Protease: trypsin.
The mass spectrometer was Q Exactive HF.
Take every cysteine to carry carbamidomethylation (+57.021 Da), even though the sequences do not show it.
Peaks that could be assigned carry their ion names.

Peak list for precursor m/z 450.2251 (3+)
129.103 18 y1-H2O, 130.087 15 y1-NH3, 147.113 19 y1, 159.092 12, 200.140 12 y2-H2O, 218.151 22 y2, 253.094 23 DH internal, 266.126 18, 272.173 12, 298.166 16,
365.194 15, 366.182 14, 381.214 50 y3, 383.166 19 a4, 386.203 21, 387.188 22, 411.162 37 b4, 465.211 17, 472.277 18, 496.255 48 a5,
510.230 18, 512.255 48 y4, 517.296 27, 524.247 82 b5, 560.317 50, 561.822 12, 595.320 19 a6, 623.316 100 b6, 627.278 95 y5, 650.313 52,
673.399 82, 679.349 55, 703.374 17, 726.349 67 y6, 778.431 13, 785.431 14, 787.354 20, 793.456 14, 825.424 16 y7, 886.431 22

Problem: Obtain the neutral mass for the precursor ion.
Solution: Using (m/z − 1.00728) × 3, the mass is 1347.653 Da.

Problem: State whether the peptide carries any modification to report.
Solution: None.

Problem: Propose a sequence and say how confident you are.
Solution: GTDHIVVDMYAK
Match confidence: very high, 99%

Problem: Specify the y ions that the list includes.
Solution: y1, y2, y3, y4, y5, y6 and y7.

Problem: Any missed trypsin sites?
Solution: No, none.